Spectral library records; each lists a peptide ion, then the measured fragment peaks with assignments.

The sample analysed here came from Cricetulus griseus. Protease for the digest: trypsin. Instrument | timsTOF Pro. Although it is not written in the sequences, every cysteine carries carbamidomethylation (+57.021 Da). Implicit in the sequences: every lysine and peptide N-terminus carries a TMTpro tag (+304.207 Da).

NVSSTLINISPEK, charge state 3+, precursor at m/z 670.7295
110.073 : 0.06
136.076 : 0.07
141.103 : 0.04
155.119 : 0.04
173.146 : 0.03
201.136 : 0.02
227.121 : 0.03
230.172 : 0.04
231.038 : 0.02
237.103 : 0.04
239.156 : 0.04
249.147 : 0.05
251.250 : 0.80
255.249 : 0.97
259.125 : 0.05
259.264 : 1.00
261.270 : 0.93
265.046 : 0.04
265.284 : 0.89
275.163 : 0.05
305.217 : 0.08
313.212 : 0.03
317.171 : 0.04
339.210 : 0.03 = y(3)^2
357.334 : 0.02
365.216 : 0.05
373.282 : 0.04
397.248 : 0.04
399.271 : 0.03
419.258 : 0.12 = b(1)
433.274 : 0.03
451.320 : 0.17 = y(1)
461.274 : 0.02
504.306 : 0.05
518.324 : 0.15 = b(2)
562.348 : 0.03 = y(2)-18
564.403 : 0.05
580.363 : 0.14 = y(2)
587.313 : 0.03
605.357 : 0.14 = b(3)
617.393 : 0.06
656.366 : 0.04
664.378 : 0.04
674.376 : 0.14 = b(4)-18
677.414 : 0.44 = y(3)
692.389 : 0.16 = b(4)
718.442 : 0.06
731.400 : 0.03
749.412 : 0.04
757.409 : 0.09
764.445 : 0.32 = y(4)
772.396 : 0.02
775.424 : 0.39 = b(5)-18
792.439 : 0.04
793.434 : 0.47 = b(5)
862.495 : 0.02
877.523 : 0.04 = y(5)
879.531 : 0.02
888.512 : 0.14 = b(6)-18
906.521 : 0.34 = b(6)
1019.603 : 0.03 = b(7)
1133.653 : 0.04 = b(8)
1316.740 : 0.02 = b(10)-17
1339.829 : 0.06
Probability correct: 99%